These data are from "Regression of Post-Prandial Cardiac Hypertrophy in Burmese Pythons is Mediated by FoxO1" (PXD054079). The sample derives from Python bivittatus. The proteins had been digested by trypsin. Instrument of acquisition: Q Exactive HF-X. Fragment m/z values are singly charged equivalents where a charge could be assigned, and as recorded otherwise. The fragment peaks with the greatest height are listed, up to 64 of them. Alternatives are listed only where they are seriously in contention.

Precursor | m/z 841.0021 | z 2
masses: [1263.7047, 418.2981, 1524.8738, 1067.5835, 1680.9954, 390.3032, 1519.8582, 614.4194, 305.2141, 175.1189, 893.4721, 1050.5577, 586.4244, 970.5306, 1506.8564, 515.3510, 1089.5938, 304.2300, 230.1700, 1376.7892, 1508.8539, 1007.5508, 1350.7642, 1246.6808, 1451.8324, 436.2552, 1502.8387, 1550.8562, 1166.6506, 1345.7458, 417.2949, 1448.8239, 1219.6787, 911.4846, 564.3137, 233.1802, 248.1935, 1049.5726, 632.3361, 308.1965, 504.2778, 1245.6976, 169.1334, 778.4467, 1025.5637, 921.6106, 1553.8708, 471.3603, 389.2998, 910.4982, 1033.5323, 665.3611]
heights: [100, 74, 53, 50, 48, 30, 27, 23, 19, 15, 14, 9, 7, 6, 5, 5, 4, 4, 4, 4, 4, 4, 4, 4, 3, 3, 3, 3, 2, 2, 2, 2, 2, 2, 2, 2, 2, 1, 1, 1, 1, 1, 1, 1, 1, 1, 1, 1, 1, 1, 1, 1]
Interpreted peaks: 175.12 (y1) | 305.21 (intact tag) | 308.20 (int PPL) | 390.30 (a1) | 418.30 (b1) | 436.26 (int PPLQ) | 504.28 (y4) | 515.35 (b2) | 564.31 (int PPLQQ) | 586.42 (a3) | 614.42 (b3) | 632.34 (y5) | 665.36 (int PPLQQT) | 921.61 (b6) | 970.53 (y8) | 1049.57 (y9-H2O) | 1050.56 (y9-NH3) | 1067.58 (y9) | 1166.65 (y10) | 1245.70 (y11-H2O) | 1246.68 (y11-NH3) | 1263.70 (y11) | 1681.00 (precursor)
Candidate peptides:
#1 [TMTpro]-LPVPPLQQTLDR (prob. 99%)
Modifications: a TMTpro tag on the N-terminus
Elemental formula: C70[13C]7H130N18[15N]2O21
Theoretical neutral mass: 1679.9895 Da
Precursor error: +0.1 ppm
Share of listed intensity explained: 72%
Cleavages seen: 8 of 11
Protein's organism: Python bivittatus
Order taken from the database: P5-L6, T9-D11